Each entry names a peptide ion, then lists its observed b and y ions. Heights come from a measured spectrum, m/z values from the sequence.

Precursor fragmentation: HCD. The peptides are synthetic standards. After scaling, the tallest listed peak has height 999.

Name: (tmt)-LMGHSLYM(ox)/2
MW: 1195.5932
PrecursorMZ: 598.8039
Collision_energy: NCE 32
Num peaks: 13
166.053 539 y1
329.117 500 y2
334.691 370 b4²⁺
343.254 100 b1
378.207 999 b5²⁺
434.749 310 b6²⁺
474.295 80 b2
516.281 200 b7²⁺
531.316 240 b3
668.375 320 b4
755.407 500 b5
868.491 330 b6
1031.555 120 b7

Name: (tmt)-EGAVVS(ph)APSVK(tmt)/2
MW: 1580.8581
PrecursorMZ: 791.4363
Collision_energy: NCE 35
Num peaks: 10
359.213 350 b1
376.276 999 y1
416.234 300 b2
475.344 140 y2
487.271 779 b3
562.376 80 y3
586.340 799 b4
659.429 829 y4
685.408 340 b5
730.466 280 y5

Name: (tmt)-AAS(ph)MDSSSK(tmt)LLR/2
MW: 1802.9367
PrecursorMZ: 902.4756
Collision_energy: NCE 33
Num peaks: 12
175.119 609 y1
288.203 120 y2
301.207 659 b1
372.244 599 b2
401.287 120 y3
510.324 250 y7²⁺
633.358 100 y9²⁺
785.310 230 b5
932.609 110 y6
1019.641 999 y7
1134.668 110 y8
1265.708 230 y9

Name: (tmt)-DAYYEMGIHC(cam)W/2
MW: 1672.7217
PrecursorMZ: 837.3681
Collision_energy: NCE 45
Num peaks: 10
205.097 70 y1
345.197 859 b1
365.128 190 y2
416.234 909 b2
502.187 50 y3
579.298 999 b3
742.361 490 b4
871.404 729 b5
1002.444 160 b6
1059.465 260 b7

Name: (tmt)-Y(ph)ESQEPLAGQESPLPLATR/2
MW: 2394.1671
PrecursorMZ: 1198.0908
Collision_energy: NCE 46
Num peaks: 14
175.119 999 y1
276.167 190 y2
347.204 190 y3
473.200 989 b1
557.341 420 y5
602.242 679 b2
689.274 440 b3
767.477 430 y7
817.333 539 b4
854.509 320 y8
946.376 729 b5
1043.428 120 b6
1168.632 160 y11
1449.806 200 y14

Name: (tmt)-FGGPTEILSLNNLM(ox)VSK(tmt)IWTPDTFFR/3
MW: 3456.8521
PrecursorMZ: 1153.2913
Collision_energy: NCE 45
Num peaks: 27
175.119 230 y1
322.187 70 y2
377.239 230 b1
434.260 180 b2
469.256 70 y3
491.282 300 b3
535.259 10 y8²⁺
570.303 649 y4
588.334 30 b4
685.330 30 y5
689.382 180 b5
770.430 30 y10²⁺
782.383 260 y6
813.946 20 y11²⁺
818.425 999 b6
863.480 10 y12²⁺
883.431 70 y7
931.509 380 b7
1044.593 180 b8
1069.510 130 y8
1131.625 120 b9
1182.594 70 y9
1244.709 30 b10
1358.752 40 b11
1472.795 30 b12
1539.852 10 y10
1626.884 20 y11

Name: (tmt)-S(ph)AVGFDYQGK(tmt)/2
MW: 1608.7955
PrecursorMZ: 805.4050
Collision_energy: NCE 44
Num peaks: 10
376.276 589 y1
397.169 430 b1
433.297 999 y2
468.206 30 b2
561.356 340 y3
567.274 100 b3
724.419 420 y4
839.446 110 y5
986.514 70 y6
1043.536 100 y7

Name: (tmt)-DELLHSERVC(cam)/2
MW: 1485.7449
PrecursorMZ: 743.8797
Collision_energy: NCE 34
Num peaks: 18
179.048 579 y1
345.197 999 b1
419.237 230 b5²⁺
434.218 320 y3
462.753 120 b6²⁺
474.240 619 b2
527.274 70 b7²⁺
587.324 549 b3
605.325 879 b8²⁺
650.293 180 y5
654.859 180 b9²⁺
700.408 879 b4
787.352 300 y6
837.467 200 b5
900.436 130 y7
1013.520 260 y8
1053.541 110 b7
1142.562 260 y9

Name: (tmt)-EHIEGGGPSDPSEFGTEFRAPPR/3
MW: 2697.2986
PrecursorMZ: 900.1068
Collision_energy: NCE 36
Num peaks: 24
175.119 60 y1
359.213 110 b1
369.224 90 y3
372.219 50 y6²⁺
440.262 50 y4
455.235 40 b7²⁺
496.272 190 b2
589.309 80 y10²⁺
604.791 50 b10²⁺
609.356 100 b3
738.398 120 b4
743.431 40 y6
745.873 999 y13²⁺
795.420 50 b5
852.441 50 b6
895.429 30 y16²⁺
909.463 80 b7
980.961 90 y19²⁺
1045.482 100 y20²⁺
1093.548 40 b9
1102.024 30 y21²⁺
1170.554 30 y22²⁺
1208.574 340 b10
1490.739 90 y13

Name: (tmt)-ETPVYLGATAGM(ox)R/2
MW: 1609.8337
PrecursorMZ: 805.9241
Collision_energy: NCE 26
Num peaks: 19
175.119 180 y1
359.213 739 b1
379.176 30 y3
450.213 30 y4
460.260 999 b2
551.261 30 y5
622.298 10 y6
626.821 50 y12²⁺
656.382 170 b4
679.319 120 y7
792.403 70 y8
819.445 130 b5
932.529 110 b6
955.467 50 y9
1060.588 50 b8
1151.588 180 y11
1161.635 30 b9
1232.672 20 b10
1252.635 60 y12

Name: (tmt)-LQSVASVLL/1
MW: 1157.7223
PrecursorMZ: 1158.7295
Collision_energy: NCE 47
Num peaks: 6
343.254 999 b1
471.313 949 b2
558.345 669 b3
657.413 230 b4
728.450 130 b5
815.482 30 b6

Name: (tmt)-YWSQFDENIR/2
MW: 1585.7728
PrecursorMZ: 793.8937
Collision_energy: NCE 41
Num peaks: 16
175.119 999 y1
288.203 180 y2
393.234 879 b1
402.246 380 y3
531.289 919 y4
579.313 360 b2
646.315 90 y5
666.345 360 b3
793.384 110 y6
794.403 410 b4
921.442 60 y7
941.472 60 b5
1008.474 180 y8
1056.499 400 b6
1185.541 80 b7
1194.554 150 y9

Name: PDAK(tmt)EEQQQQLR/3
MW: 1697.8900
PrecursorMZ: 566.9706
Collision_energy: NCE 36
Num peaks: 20
175.119 779 y1
213.087 999 b2
284.124 310 b3
288.203 180 y2
321.195 669 b4²⁺
385.716 310 b5²⁺
416.262 240 y3
450.237 110 b6²⁺
514.267 90 b7²⁺
544.320 789 y4
641.382 140 b4
672.379 599 y5
708.394 160 y9²⁺
743.912 140 y10²⁺
770.425 110 b5
800.437 509 y6
801.426 799 y11²⁺
899.467 160 b6
929.480 260 y7
1058.522 180 y8